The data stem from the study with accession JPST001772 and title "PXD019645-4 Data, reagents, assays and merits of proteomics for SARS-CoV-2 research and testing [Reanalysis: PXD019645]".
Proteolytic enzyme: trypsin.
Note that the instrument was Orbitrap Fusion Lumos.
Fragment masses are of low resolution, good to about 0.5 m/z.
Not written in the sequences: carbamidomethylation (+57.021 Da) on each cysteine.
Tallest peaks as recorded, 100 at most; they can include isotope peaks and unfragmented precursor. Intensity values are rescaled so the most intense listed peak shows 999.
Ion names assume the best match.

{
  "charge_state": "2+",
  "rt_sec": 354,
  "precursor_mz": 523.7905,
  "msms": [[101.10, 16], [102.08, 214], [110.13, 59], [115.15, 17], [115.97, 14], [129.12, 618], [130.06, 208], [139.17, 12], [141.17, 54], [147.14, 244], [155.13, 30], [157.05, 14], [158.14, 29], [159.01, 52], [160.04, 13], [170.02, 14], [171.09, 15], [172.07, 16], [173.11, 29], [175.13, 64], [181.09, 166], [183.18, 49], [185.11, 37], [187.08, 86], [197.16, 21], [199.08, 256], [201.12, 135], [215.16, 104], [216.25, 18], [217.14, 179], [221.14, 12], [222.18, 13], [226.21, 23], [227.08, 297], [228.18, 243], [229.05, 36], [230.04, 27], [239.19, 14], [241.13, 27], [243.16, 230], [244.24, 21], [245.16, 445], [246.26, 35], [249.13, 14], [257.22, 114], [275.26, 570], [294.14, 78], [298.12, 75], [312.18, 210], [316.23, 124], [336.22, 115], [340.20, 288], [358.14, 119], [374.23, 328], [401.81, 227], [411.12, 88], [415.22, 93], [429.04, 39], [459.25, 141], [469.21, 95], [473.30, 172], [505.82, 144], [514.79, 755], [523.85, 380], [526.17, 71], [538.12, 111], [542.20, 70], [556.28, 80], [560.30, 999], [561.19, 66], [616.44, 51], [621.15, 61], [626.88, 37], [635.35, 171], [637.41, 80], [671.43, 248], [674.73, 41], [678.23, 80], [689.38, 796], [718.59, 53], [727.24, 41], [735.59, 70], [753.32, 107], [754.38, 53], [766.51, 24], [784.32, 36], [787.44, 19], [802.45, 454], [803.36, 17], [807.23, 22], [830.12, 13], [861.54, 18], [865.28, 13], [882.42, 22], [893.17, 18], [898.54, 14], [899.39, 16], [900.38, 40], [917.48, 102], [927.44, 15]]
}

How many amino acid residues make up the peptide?
The peptide has 9 residues.

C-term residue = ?
That is lysine (K).

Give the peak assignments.
147.14 -> y1; 275.26 -> y2; 374.23 -> y3; 473.30 -> y4; 560.30 -> y5; 689.38 -> y6; 802.45 -> y7; 401.81 -> y7²⁺; 917.48 -> y8; 245.16 -> b2; 358.14 -> b3; 129.12 -> y1-H2O; 257.22 -> y2-H2O; 227.08 -> b2-H2O; 340.20 -> b3-H2O; 469.21 -> b4-H2O; 556.28 -> b5-H2O; 882.42 -> b8-H2O; 102.08 -> a1; 217.14 -> a2; 459.25 -> y8²⁺ or a4; 514.79 -> precursor-H2O²⁺; 561.19 -> y5 13C; 803.36 -> y7 13C

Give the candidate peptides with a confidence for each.
EDLESVVKK (0.99)

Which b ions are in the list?
b2 and b3.

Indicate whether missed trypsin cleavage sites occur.
Yes; the enzyme missed 1, after K8.

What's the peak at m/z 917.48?
The peak at m/z 917.48 is assigned to y8, which represents the last 8 residues (DLESVVKK), charge 1+.